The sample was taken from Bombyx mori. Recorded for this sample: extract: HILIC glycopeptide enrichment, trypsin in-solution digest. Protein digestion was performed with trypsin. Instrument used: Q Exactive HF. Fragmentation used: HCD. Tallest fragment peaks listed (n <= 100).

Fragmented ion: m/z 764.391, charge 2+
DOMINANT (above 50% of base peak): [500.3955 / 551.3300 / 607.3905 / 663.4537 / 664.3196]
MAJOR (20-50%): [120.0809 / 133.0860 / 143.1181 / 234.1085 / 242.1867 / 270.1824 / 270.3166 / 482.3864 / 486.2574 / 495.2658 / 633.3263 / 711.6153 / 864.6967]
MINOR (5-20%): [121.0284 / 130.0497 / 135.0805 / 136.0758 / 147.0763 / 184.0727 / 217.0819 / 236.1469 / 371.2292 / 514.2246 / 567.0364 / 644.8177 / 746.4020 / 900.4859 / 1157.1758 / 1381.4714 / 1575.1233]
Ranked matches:
- [+57.0215]-IVTDFLATFTQSQ - 70%
Precursor neutral mass: 1526.767 Da
Fragment assignments: 147.0763 is y1+ | 234.1085 is y2+ | 270.1824 is b2+ | 371.2292 is b3+ | 486.2574 is b4+ | 633.3263 is b5+ | 746.4020 is b6+ | 130.0497 is y1-NH3+ | 217.0819 is y2-NH3+ | 900.4859 is b8-H2O+ | 143.1181 is a1+ | 242.1867 is a2+ | 120.0809 is imm(F)